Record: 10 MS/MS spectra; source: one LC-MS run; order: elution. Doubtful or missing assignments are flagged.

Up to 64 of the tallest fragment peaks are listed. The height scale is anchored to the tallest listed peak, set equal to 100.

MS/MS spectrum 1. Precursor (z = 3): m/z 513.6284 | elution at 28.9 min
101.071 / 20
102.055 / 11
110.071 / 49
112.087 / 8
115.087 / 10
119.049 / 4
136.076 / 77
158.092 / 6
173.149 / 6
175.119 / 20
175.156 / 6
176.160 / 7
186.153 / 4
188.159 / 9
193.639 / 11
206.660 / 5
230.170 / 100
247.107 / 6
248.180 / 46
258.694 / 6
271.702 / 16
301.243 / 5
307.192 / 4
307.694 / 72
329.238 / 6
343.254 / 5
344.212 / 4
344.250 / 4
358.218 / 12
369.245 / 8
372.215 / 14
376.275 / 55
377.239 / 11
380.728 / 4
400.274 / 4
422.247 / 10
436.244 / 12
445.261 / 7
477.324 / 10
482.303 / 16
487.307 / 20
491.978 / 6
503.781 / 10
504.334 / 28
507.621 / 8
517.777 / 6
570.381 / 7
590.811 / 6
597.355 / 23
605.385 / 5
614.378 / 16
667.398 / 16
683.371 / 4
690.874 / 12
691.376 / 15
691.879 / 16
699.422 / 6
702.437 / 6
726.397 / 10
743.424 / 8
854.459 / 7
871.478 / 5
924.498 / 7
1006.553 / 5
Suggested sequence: [+229.1629]-RLDEQYQK[+229.1629] as its M+1 isotope
Est. probability: 99%
Peaks accounted for: 101.071 Imm-Q, 102.055 Imm-E, 112.087 Imm-R-17, 136.076 Imm-Y, 193.639 b1^2, 230.170 whole tag, 307.694 b3^2, 372.215 b4^2, 376.275 y1, 436.244 b5^2, 487.307 y2-17, 504.334 y2, 507.621 precursor-17^3, 517.777 b6^2, 597.355 b3-17, 614.378 b3, 667.398 y3, 726.397 b4-17, 743.424 b4, 854.459 b5-17, 871.478 b5, 924.498 y5

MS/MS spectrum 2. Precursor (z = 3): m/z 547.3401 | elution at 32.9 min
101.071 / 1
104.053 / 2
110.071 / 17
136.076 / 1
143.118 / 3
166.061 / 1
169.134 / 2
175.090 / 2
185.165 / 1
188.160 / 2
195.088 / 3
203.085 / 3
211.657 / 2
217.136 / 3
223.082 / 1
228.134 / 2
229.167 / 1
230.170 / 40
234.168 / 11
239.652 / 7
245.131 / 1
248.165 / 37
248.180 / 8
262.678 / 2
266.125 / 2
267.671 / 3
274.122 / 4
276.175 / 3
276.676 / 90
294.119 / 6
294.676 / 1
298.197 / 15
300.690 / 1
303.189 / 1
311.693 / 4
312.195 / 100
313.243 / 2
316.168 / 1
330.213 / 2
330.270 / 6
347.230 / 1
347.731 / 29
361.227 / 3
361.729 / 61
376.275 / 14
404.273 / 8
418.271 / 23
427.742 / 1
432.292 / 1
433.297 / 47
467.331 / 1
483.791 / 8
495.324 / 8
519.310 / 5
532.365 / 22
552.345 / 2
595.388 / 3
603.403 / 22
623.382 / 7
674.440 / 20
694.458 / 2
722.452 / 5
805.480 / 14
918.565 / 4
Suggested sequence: [+229.1629]-KHGAVIMAAVGK[+229.1629]
Est. probability: 90%
Alternatives: K[+229.1629]HGAVIMAAVGK[+229.1629] [5%]
Peaks accounted for (first sequence): 104.053 Imm-M, 110.071 Imm-H, 175.090 MA-28 internal, 195.088 HG internal, 203.085 MA internal, 217.136 IM-28 internal, 228.134 GAV internal, 230.170 whole tag, 239.652 b2-17^2, 245.131 IM internal, 248.165 b2^2, 266.125 HGA internal, 267.671 b3-18^2, 274.122 MAA internal, 276.676 b3^2, 303.189 b4-18^2, 312.195 b4^2, 316.168 IMA internal, 330.270 a1, 361.729 b5^2, 376.275 y1, 418.271 b6^2, 433.297 y2, 467.331 a2, 483.791 b7^2, 495.324 b2, 519.310 b8^2, 532.365 y3, 552.345 b3, 595.388 a4, 603.403 y4, 623.382 b4, 674.440 y5, 694.458 a5, 722.452 b5, 805.480 y6, 918.565 y7

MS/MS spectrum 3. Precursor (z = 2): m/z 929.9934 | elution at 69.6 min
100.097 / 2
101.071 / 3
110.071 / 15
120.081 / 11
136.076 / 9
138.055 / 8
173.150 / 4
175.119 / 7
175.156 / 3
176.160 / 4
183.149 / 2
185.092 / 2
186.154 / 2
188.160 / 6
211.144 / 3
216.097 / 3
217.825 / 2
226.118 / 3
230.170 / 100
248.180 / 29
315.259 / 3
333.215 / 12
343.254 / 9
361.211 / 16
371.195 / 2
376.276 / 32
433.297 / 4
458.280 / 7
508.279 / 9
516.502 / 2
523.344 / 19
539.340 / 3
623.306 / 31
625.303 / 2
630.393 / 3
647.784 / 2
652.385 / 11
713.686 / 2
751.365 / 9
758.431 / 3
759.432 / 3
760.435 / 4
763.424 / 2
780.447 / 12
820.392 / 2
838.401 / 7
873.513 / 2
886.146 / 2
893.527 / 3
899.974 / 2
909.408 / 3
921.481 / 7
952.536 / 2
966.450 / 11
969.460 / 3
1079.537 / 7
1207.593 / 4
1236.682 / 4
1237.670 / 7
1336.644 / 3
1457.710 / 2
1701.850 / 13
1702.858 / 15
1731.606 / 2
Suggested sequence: [+229.1629]-MFDQSQIQEFK[+229.1629]
Est. probability: 99%
Peaks accounted for: 101.071 Imm-Q, 120.081 Imm-F, 216.097 QS internal, 230.170 whole tag, 333.215 a1, 361.211 b1, 371.195 IQE internal, 376.276 y1, 508.279 b2, 523.344 y2, 623.306 b3, 652.385 y3, 751.365 b4, 763.424 y4-17, 780.447 y4, 820.392 b5-18, 838.401 b5, 893.527 y5, 921.481 precursor-17^2, 966.450 b6, 1079.537 b7, 1207.593 b8, 1236.682 y8, 1336.644 b9

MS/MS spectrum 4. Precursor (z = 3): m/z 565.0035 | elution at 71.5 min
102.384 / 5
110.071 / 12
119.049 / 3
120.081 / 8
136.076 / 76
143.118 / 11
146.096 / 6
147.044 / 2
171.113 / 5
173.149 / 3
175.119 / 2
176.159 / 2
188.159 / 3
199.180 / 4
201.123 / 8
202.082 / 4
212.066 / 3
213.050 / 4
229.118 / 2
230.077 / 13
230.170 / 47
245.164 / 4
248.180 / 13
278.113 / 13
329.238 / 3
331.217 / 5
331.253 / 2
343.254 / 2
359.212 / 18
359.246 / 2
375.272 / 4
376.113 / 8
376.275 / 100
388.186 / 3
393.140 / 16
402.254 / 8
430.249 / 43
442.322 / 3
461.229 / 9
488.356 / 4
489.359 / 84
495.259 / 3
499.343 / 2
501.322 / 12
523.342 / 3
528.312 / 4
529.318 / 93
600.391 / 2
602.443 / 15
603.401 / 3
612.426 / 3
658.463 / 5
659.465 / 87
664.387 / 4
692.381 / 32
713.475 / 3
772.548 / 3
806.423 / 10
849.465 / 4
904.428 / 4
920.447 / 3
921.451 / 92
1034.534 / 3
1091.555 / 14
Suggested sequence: [+229.1629]-EAVYNDIGLLK[+229.1629]
Est. probability: 99%
Peaks accounted for: 136.076 Imm-Y, 143.118 AV-28 internal, 171.113 AV internal, 201.123 DI-28 internal, 202.082 ND-28 internal, 229.118 DI internal, 230.077 ND internal, 230.170 whole tag, 278.113 YN internal, 331.217 a1, 359.212 b1, 359.246 y1-17, 376.275 y1, 393.140 YND internal, 402.254 a2, 430.249 b2, 489.359 y2, 529.318 b3, 602.443 y3, 659.465 y4, 664.387 a4, 692.381 b4, 772.548 y5, 806.423 b5, 904.428 b6-17, 921.451 b6, 1034.534 b7, 1091.555 b8

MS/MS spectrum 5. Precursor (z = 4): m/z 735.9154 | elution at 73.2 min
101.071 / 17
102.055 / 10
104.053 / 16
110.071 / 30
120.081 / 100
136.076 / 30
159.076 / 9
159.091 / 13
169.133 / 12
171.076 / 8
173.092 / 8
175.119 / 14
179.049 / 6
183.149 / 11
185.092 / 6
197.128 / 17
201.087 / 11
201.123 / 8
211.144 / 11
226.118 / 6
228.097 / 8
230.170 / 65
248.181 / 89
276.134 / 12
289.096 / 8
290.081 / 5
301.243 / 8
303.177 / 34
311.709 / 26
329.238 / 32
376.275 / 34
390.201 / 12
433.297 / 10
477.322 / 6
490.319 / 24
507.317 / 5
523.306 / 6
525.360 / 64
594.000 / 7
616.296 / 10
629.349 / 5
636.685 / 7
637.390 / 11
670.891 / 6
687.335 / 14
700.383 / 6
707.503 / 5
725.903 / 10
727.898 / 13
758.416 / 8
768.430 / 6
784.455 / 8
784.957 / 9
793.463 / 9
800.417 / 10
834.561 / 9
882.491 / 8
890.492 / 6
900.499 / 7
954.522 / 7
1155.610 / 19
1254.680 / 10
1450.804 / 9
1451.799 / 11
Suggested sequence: [+229.1629]-VPVPLVSGTSASTPVVGGM[+15.9949]LSLINDQR as its M+1 isotope
Est. probability: 50%
Alternatives: [+229.1629]-VPVPLVSGTSASTP[+15.9949]VVGGMLSLINDQR as its M+1 isotope [5%]; another sequence or form [45%]
Peaks accounted for (first sequence): 101.071 Imm-Q, 104.053 Imm-M, 175.119 y1, 230.170 whole tag, 301.243 a1, 303.177 y2, 329.238 b1, 525.360 b3, 758.416 y6, 834.561 b6, 1155.610 y11-64, 1254.680 y12-64, 1450.804 y14-64, 1451.799 y14-64 13C

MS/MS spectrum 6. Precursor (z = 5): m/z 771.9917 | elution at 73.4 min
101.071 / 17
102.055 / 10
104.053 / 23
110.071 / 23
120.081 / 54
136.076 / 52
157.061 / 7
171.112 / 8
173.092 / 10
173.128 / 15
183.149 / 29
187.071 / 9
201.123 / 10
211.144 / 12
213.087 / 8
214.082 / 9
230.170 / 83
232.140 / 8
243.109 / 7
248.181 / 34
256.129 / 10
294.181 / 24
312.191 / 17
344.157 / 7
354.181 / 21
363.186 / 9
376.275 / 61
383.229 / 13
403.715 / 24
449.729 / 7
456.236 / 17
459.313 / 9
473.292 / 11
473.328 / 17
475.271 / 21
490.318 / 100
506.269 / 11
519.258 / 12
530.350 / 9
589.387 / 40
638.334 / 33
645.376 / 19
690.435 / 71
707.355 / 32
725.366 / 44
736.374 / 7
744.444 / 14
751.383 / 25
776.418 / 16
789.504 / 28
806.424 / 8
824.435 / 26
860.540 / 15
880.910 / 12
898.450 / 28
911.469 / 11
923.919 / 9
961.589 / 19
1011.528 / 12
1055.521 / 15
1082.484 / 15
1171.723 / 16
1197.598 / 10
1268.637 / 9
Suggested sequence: [+229.1629]-SSAYSVSSGM[+15.9949]GGSGGMGFGFGGGLGGQTPITAVTVNK[+229.1629] as its M+1 isotope
Est. probability: 50%
Alternatives: [+229.1629]-SSAYSVSSGMGGSGGM[+15.9949]GFGFGGGLGGQTPITAVTVNK[+229.1629] as its M+1 isotope [40%]
Peaks accounted for (first sequence): 101.071 Imm-Q, 104.053 Imm-M, 120.081 Imm-F, 136.076 Imm-Y, 171.112 GL internal, 173.092 TA internal, 173.128 VT-28 internal, 183.149 PI-28 internal, 201.123 VT internal, 211.144 PI internal, 230.170 whole tag, 243.109 GGQ internal, 294.181 TPI-18 internal, 312.191 TPI internal, 344.157 GGQT internal, 376.275 y1, 383.229 PITA internal, 473.292 y2-17, 475.271 b3, 490.318 y2, 589.387 y3, 638.334 b4, 690.435 y4, 707.355 b5-18, 725.366 b5, 789.504 y5, 806.424 b6-18, 824.435 b6, 860.540 y6, 911.469 b7, 961.589 y7, 1055.521 b9, 1171.723 y9

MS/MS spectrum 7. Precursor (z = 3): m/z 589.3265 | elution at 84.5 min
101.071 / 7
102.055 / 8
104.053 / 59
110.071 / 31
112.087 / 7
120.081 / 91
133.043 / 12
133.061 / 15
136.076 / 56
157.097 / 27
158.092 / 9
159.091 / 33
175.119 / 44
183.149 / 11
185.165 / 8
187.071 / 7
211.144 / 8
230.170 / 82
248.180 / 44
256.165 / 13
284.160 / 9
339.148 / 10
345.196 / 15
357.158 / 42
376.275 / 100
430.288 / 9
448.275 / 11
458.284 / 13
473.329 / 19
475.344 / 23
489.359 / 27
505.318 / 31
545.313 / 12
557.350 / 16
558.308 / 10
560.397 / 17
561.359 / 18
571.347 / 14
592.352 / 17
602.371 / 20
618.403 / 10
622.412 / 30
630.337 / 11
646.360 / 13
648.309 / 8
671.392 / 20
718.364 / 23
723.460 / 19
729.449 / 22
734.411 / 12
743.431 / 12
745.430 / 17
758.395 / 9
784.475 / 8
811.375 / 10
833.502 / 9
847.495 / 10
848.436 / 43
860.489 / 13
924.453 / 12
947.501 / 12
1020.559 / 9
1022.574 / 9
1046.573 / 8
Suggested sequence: [+229.1629]-VEMEIANMLEK[+229.1629] as its M+1 isotope
Est. probability: 98%
Peaks accounted for: 102.055 Imm-E, 104.053 Imm-M, 230.170 whole tag, 376.275 y1, 430.288 a2, 458.284 b2, 505.318 y2, 618.403 y3, 718.364 b4

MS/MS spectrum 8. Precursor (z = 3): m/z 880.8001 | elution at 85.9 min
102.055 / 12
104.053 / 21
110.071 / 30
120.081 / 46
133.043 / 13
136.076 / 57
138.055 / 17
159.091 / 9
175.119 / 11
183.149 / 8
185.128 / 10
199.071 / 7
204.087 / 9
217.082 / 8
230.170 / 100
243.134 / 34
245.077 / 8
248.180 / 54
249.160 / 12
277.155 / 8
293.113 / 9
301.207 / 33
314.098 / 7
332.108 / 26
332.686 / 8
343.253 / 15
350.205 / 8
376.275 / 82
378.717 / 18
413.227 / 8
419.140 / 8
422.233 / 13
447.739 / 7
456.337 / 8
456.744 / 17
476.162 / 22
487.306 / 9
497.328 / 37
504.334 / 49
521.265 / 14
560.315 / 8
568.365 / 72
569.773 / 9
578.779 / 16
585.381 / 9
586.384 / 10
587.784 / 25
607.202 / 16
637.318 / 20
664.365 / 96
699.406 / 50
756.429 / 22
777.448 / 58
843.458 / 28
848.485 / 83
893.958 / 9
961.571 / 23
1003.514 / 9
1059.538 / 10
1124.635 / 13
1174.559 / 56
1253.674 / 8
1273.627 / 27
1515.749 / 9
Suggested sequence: [+229.1629]-APVAMGSSEDVLEYIAIC[+57.0215]QK[+229.1629] as its M+1 isotope
Est. probability: 99%
Peaks accounted for: 102.055 Imm-E, 104.053 Imm-M, 133.043 Imm-C(cam), 136.076 Imm-Y, 185.128 IA internal, 199.071 SE-18 internal, 217.082 SE internal, 230.170 whole tag, 243.134 LE internal, 245.077 ED internal, 249.160 YI-28 internal, 277.155 YI internal, 293.113 EY internal, 301.207 b1, 314.098 SED-18 internal, 332.108 SED internal, 332.686 y3^2, 376.275 y1, 419.140 SSED internal, 487.306 y2-17, 497.328 b3, 504.334 y2, 568.365 b4, 664.365 y3, 699.406 b5, 756.429 b6, 777.448 y4, 843.458 b7, 848.485 y5, 961.571 y6, 1059.538 b9, 1124.635 y7, 1174.559 b10, 1253.674 y8, 1273.627 b11, 1515.749 b13

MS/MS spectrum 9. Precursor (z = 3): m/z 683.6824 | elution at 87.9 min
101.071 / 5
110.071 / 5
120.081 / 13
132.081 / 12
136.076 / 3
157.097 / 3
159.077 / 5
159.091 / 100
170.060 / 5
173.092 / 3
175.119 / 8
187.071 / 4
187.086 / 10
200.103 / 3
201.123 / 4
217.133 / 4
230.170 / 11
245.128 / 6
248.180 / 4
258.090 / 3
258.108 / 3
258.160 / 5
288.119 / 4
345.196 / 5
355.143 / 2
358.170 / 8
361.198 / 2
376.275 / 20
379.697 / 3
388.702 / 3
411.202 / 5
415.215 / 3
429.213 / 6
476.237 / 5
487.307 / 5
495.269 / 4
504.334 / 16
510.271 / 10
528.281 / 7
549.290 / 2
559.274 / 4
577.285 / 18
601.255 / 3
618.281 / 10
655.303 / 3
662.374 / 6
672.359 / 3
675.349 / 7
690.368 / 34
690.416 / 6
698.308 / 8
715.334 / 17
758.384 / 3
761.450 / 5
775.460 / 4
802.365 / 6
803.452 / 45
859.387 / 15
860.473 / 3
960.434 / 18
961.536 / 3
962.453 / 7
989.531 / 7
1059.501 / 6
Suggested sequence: [+229.1629]-DMTLLWVTGSPPC[+57.0215]WR as its M+1 isotope
Est. probability: 99%
Peaks accounted for: 159.077 TG internal, 159.091 Imm-W, 175.119 y1, 201.123 VT internal, 230.170 whole tag, 258.090 PC[+57.0215] internal, 345.196 b1, 355.143 PPC[+57.0215] internal, 358.170 y5^2, 361.198 y2, 476.237 b2, 549.290 a3, 559.274 b3-18, 577.285 b3, 601.255 y4-17, 618.281 y4, 662.374 a4, 672.359 b4-18, 690.368 b4, 698.308 y5-17, 715.334 y5, 775.460 a5, 802.365 y6, 803.452 b5, 859.387 y7, 960.434 y8, 961.536 a6, 989.531 b6, 1059.501 y9

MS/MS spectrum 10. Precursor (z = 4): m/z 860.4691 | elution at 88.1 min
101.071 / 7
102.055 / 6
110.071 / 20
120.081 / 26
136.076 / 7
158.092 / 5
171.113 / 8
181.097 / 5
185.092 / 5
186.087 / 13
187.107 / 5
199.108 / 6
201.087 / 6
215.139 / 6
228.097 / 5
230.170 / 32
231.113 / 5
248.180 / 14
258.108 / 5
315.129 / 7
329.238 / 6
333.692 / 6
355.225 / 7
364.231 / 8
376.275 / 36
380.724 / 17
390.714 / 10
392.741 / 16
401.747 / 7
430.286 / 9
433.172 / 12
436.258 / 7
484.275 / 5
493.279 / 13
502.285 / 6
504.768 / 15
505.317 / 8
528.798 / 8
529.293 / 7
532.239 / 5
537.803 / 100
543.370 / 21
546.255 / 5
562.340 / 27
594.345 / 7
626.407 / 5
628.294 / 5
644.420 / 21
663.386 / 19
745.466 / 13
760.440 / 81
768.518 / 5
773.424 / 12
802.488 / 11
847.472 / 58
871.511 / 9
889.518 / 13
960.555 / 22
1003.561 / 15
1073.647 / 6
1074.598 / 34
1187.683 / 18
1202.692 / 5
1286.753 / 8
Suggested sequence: [+229.1629]-VTITTGSNAIVSN[+0.9840]FTIGQEAELLSPTGEK[+229.1629] as its M+2 isotope
Est. probability: 45%
Alternatives: [+229.1629]-VTITTGSNAIVSNFTIGQEAELLSPTGEK[+229.1629] as its M+3 isotope [30%]; [+229.1629]-VTITTGSNAIVSNFTIGQ[+0.9840]EAELLSPTGEK[+229.1629] as its M+2 isotope [10%]
Peaks accounted for (first sequence): 101.071 Imm-Q, 102.055 Imm-E, 120.081 Imm-F, 158.092 NA-28 internal, 171.113 IG internal, 181.097 PT-18 internal, 185.092 SP internal, 186.087 NA internal, 187.107 VS internal, 199.108 PT internal, 201.087 EA internal, 215.139 TI internal, 230.170 whole tag, 258.108 QE internal, 315.129 GQE internal, 329.238 b1, 376.275 y1, 380.724 y5^2, 430.286 b2, 505.317 y2, 543.370 b3, 562.340 y3, 626.407 b4-18, 644.420 b4, 663.386 y4, 745.466 b5, 760.440 y5, 802.488 b6, 847.472 y6, 871.511 b7-18, 889.518 b7, 960.555 y7, 1003.561 b8, 1073.647 y8, 1074.598 b9, 1187.683 b10, 1202.692 y9, 1286.753 b11

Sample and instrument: Sample origin: Oreochromis niloticus niloticus. Nile tilapia were infected with a virulent Streptococcus agalactiae strain (HN016) or its attenuated passage-derived strain (YM001), alongside uninfected controls, to study how the pathogen causes acute meningitis. Host tissues were analysed by TMT-labelled quantitative proteomics with high-pH peptide fractionation. Sample details: fraction: 10. Peptides were produced with trypsin as the protease. Note that the data were acquired on Q Exactive with HCD fragmentation.